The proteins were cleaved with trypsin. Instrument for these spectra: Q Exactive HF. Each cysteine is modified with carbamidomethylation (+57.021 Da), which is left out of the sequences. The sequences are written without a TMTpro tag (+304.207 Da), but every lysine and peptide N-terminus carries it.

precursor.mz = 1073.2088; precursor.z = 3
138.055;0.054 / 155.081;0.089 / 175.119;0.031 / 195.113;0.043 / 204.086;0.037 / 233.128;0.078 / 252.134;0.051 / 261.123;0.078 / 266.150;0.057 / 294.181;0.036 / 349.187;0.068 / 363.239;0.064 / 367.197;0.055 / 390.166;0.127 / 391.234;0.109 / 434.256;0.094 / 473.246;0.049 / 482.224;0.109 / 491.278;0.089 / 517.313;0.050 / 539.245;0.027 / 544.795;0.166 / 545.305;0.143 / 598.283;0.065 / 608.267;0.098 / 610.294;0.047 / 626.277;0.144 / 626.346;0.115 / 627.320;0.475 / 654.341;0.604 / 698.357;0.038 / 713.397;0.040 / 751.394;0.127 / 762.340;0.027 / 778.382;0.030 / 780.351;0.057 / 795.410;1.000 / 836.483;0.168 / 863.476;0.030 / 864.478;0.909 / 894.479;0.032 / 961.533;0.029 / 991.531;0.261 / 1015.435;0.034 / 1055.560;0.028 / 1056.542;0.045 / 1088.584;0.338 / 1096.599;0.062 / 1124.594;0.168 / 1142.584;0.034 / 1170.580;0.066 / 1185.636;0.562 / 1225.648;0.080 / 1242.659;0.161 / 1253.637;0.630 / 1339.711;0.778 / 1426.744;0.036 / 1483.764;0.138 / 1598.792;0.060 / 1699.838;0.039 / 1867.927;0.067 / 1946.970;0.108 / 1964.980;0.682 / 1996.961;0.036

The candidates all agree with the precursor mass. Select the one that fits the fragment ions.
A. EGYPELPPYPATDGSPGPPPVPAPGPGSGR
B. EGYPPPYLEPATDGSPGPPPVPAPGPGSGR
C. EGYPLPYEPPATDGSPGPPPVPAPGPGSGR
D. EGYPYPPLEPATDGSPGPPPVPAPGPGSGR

C, that is, EGYPLPYEPPATDGSPGPPPVPAPGPGSGR.

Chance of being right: 0.99
Fragment matches: y9 at 795.410 | b5 at 864.478 | y15 at 1339.711 | y22 at 1964.980 | b8 at 1253.637 | b3 at 654.341 | y13 at 1185.636 | y7 at 627.320 | y12 at 1088.584 | y11 at 991.531 | a5 at 836.483 | b7 at 1124.594 | y12^2 at 544.795 | y14 at 1242.659 | PGPPPV internal at 545.305 | y17 at 1483.764 | PYE internal at 390.166 | b4 at 751.394 | a3 at 626.346 | PPPV internal at 391.234 | PPATD internal at 482.224 | y22-18 at 1946.970 | b1 at 434.256 | PG internal at 155.081 | b2 at 491.278 | a8 at 1225.648 | YP internal at 261.123 | YP-28 internal at 233.128 | PGPP internal at 349.187 | y21 at 1867.927 | a7 at 1096.599 | y18 at 1598.792 | PPA internal at 266.150 | PPAT internal at 367.197 | PGP internal at 252.134 | y5 at 473.246 | y7-17 at 610.294 | PP internal at 195.113 | y19 at 1699.838 | y8 at 698.357 | PPV internal at 294.181 | y16 at 1426.744 | y10 at 894.479 | y1 at 175.119 | y9-17 at 778.382 | b6 at 961.533 | PPATDG internal at 539.245